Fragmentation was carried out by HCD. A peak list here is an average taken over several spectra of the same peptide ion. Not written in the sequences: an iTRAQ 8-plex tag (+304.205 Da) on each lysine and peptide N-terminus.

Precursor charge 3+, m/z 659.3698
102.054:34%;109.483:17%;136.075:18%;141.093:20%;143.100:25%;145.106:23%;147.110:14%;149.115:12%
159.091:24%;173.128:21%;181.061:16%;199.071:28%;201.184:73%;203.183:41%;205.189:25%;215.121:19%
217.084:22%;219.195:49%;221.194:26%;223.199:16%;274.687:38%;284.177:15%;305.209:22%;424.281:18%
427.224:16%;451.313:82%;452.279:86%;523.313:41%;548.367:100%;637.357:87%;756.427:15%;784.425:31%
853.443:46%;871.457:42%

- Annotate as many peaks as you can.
  immonium E 102.054
int. ES-H2O 199.071
int. ES 217.084
y2++ 274.687
cleaved tag 305.209
a1 424.281
y1 451.313
b1 452.279
b2 523.313
y2 548.367
b3 637.357
a4 756.427
b4 784.425
b5-H2O 853.443
b5 871.457

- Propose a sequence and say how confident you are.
  FANFSIESEVPK, probability 99%

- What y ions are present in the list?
  y1 and y2.

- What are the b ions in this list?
  b1, b2, b3, b4 and b5.

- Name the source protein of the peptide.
  Glutathione S-transferase U19 (GSTU19, Q9ZRW8), residues 170 to 181.

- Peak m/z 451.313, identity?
  The peak at m/z 451.313 is the ion y1, which here means the last residue (K), charge 1+.